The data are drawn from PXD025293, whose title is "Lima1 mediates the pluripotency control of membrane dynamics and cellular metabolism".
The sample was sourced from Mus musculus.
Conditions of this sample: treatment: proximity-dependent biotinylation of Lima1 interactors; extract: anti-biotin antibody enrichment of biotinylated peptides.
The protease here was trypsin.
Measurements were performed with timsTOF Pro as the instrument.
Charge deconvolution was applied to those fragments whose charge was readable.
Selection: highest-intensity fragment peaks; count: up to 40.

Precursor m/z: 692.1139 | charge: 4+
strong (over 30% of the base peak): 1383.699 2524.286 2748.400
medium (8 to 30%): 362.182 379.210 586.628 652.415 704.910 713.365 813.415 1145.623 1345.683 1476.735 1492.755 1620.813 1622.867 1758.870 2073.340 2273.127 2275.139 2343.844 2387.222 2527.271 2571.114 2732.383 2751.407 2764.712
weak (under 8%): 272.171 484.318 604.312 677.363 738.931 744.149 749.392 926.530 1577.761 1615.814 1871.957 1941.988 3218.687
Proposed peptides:
1. QLHIGFQALHQFC[Carbamidomethyl]ALHNQPPRPR, probability 90%
Calculated mass: 2764.4245 Da | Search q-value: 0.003 | Protein: Ubiquitin-like modifier-activating enzyme 1 (Uba1, Q02053) | Neutral mass: 2764.426 Da | Specificity: one end was not made by the enzyme | Order not fixed by the main ion series: Q1-L2, I4-Q7, A8-L9, C13-R21, P22-R23
Peak labels: y_21 = 2524.29, y_12 = 1492.76, y_13 = 1620.81, b_10 = 1145.62, b_3 = 379.21, b_3-17 = 362.18, y_20 = 2387.22, y_11 = 1345.68, y_14^3+ = 586.63, y_16 = 1941.99, y_2 = 272.17